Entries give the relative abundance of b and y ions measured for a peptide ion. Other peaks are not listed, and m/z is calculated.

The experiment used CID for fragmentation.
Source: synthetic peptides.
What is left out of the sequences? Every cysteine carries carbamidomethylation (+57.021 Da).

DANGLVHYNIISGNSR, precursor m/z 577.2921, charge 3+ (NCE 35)
[187.071,2] (b2);
[260.627,2] (y5++);
[301.114,2] (b3);
[317.169,15] (y6++);
[358.136,1] (b4);
[373.711,2] (y7++);
[376.194,2] (y3);
[433.215,28] (y4);
[471.220,4] (b5);
[492.730,10] (b9++);
[520.247,100] (y5);
[549.272,87] (b10++);
[605.814,43] (b11++);
[630.328,32] (y11++);
[633.331,59] (y6);
[649.330,20] (b12++);
[677.841,2] (b13++);
[686.870,6] (y12++);
[707.347,2] (b7);
[715.381,30] (y13++);
[746.416,4] (y7);
[772.402,58] (y14++);
[860.458,1] (y8);
[984.453,8] (b9);
[1097.537,28] (b10)

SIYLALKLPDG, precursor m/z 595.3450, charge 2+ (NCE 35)
[201.123,6] (b2);
[288.119,52] (y3);
[364.187,23] (b3);
[401.203,21] (y4);
[477.271,20] (b4);
[495.287,31] (y9++);
[500.315,14] (b9++);
[529.298,64] (y5);
[548.308,36] (b5);
[551.829,4] (y10++);
[557.829,25] (b10++);
[642.382,65] (y6);
[661.392,34] (b6);
[713.419,59] (y7);
[789.487,15] (b7);
[826.503,20] (y8);
[902.571,100] (b8);
[989.567,25] (y9)

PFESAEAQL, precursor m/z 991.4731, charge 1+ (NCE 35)
[374.171,24] (b3);
[461.203,9] (b4);
[532.240,13] (b5);
[618.309,4] (y6);
[661.283,43] (b6);
[732.320,60] (b7);
[747.352,4] (y7);
[860.378,100] (b8)

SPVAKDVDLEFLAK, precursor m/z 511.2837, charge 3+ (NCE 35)
[185.092,15] (b2);
[218.150,5] (y2);
[284.160,11] (b3);
[299.663,1] (b6++);
[331.234,5] (y3);
[349.198,4] (b7++);
[355.198,5] (b4);
[360.718,11] (y6++);
[406.711,29] (b8++);
[418.232,5] (y7++);
[463.253,11] (b9++);
[467.766,3] (y8++);
[478.302,32] (y4);
[483.293,33] (b5);
[527.774,11] (b10++);
[589.327,20] (y10++);
[598.320,4] (b6);
[601.309,5] (b11++);
[607.345,45] (y5);
[624.845,52] (y11++);
[657.851,3] (b12++);
[674.380,100] (y12++);
[693.369,5] (b13++);
[697.388,7] (b7);
[720.429,24] (y6);
[722.906,9] (y13++);
[812.415,15] (b8);
[835.456,13] (y7);
[925.499,3] (b9);
[1049.551,4] (y9);
[1201.610,1] (b11)

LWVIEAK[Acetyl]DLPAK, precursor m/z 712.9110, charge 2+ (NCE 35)
[218.150,2] (y2);
[300.171,43] (b2);
[315.203,84] (y3);
[357.213,1] (y6++);
[399.239,38] (b3);
[428.287,32] (y4);
[441.758,1] (b7++);
[457.253,2] (y8++);
[499.271,2] (b8++);
[512.323,11] (b4);
[513.795,5] (y9++);
[543.314,27] (y5);
[555.813,2] (b9++);
[563.329,9] (y10++);
[604.340,44] (b10++);
[639.858,3] (b11++);
[641.366,20] (b5);
[656.369,5] (y11++);
[784.456,40] (y7);
[882.508,21] (b7);
[913.499,57] (y8);
[997.535,28] (b8);
[1026.583,61] (y9);
[1110.619,100] (b9);
[1125.651,62] (y10);
[1207.672,4] (b10);
[1278.709,12] (b11)

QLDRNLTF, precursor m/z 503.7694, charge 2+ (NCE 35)
[166.086,33] (y1);
[242.150,4] (b2);
[267.134,52] (y2);
[370.706,7] (b6++);
[421.230,100] (b7++);
[740.405,33] (b6);
[765.389,15] (y6);
[841.453,22] (b7)

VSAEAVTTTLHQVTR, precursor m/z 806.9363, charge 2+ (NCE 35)
[276.167,4] (y2);
[375.235,6] (y3);
[387.187,4] (b4);
[458.225,16] (b5);
[478.270,2] (y8++);
[503.294,24] (y4);
[528.793,3] (y9++);
[557.293,8] (b6);
[578.328,5] (y10++);
[613.846,14] (y11++);
[619.822,1] (b12++);
[640.353,59] (y5);
[658.341,5] (b7);
[669.357,3] (b13++);
[678.367,7] (y12++);
[713.886,17] (y13++);
[719.880,2] (b14++);
[753.437,38] (y6);
[757.402,9] (y14++);
[759.388,2] (b8);
[854.484,34] (y7);
[860.436,2] (b9);
[955.532,48] (y8);
[973.520,2] (b10);
[1056.580,100] (y9);
[1110.579,13] (b11);
[1155.648,32] (y10);
[1226.685,14] (y11);
[1238.638,7] (b12);
[1337.706,9] (b13);
[1438.754,4] (b14)

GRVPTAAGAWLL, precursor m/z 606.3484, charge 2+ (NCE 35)
[245.186,5] (y2);
[313.198,2] (b3);
[431.265,3] (y3);
[484.259,18] (b10++);
[511.299,2] (b5);
[540.801,100] (b11++);
[559.324,2] (y5);
[582.336,3] (b6);
[630.361,2] (y6);
[653.373,6] (b7);
[710.394,1] (b8);
[781.432,10] (b9);
[899.499,2] (y9);
[967.511,15] (b10)

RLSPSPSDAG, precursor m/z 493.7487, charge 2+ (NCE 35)
[147.076,1] (y2);
[270.192,3] (b2);
[357.224,8] (b3);
[420.714,20] (b8++);
[446.188,15] (y5);
[456.233,100] (b9++);
[541.309,22] (b5);
[630.273,6] (y7);
[717.305,2] (y8);
[725.394,3] (b7);
[840.421,14] (b8)

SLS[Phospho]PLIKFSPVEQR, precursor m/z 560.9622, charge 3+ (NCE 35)
[175.119,2] (y1);
[201.123,23] (b2);
[303.178,12] (y2);
[314.674,42] (y5++);
[358.190,13] (y6++);
[368.122,17] (b3);
[431.725,2] (y7++);
[432.220,25] (y3);
[465.174,3] (b4);
[483.757,3] (b8++);
[495.772,37] (y8++);
[527.273,14] (b9++);
[531.289,12] (y4);
[552.314,18] (y9++);
[575.799,6] (b10++);
[578.259,2] (b5);
[608.856,23] (y10++);
[625.333,2] (b11++);
[628.341,60] (y5);
[657.382,100] (y11++);
[689.855,3] (b12++);
[715.373,14] (y6);
[740.882,82] (y12++);
[753.884,4] (b13++);
[797.424,2] (y13++);
[819.438,2] (b7);
[862.442,7] (y7);
[966.506,2] (b8);
[990.537,2] (y8);
[1053.538,5] (b9)

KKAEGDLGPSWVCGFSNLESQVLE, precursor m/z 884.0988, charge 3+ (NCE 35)
[261.145,3] (y2);
[492.261,2] (b10++);
[575.304,1] (y5);
[585.301,8] (b11++);
[629.325,3] (b6);
[634.835,7] (b12++);
[714.851,9] (b13++);
[742.409,5] (b7);
[743.361,4] (b14++);
[799.431,5] (b8);
[817.430,10] (y7);
[860.412,2] (b16++);
[917.433,2] (b17++);
[973.975,5] (b18++);
[1018.505,2] (y9);
[1038.496,13] (b19++);
[1082.012,5] (b20++);
[1146.042,33] (b21++);
[1195.576,100] (b22++);
[1222.595,3] (y11);
[1252.118,32] (b23++);
[1382.626,5] (y12);
[1481.694,3] (y13)

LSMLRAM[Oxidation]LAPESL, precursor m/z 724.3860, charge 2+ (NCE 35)
[445.248,49] (b4);
[502.275,2] (b9++);
[516.266,11] (y5);
[550.801,2] (b10++);
[558.808,2] (y10++);
[601.349,9] (b5);
[615.323,9] (b11++);
[624.328,2] (y11++);
[629.350,4] (y6);
[658.839,22] (b12++);
[667.844,16] (y12++);
[672.386,2] (b6);
[776.386,1] (y7);
[819.422,6] (b7);
[847.423,3] (y8);
[932.506,16] (b8);
[1003.524,100] (y9);
[1116.608,1] (y10);
[1229.638,3] (b11)

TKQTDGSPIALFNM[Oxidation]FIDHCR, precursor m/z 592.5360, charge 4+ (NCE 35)
[350.663,4] (y5++);
[359.672,3] (b7++);
[408.198,4] (b8++);
[419.183,2] (y9+++);
[456.878,4] (y10+++);
[464.740,6] (b9++);
[472.209,2] (y3);
[480.557,6] (y11+++);
[497.715,1] (y7++);
[500.259,5] (b10++);
[518.251,1] (y12+++);
[550.602,100] (y13+++);
[554.737,6] (y8++);
[556.801,9] (b11++);
[574.283,13] (b5);
[579.613,4] (y14+++);
[628.271,33] (y9++);
[630.335,2] (b12++);
[631.305,2] (b6);
[670.645,1] (y17+++);
[684.813,21] (y10++);
[687.357,2] (b13++);
[700.320,5] (y5);
[713.331,2] (y18+++);
[718.337,22] (b7);
[720.332,38] (y11++);
[731.675,2] (b19+++);
[776.874,9] (y12++);
[815.389,2] (b8);
[825.400,24] (y13++);
[928.473,2] (b9)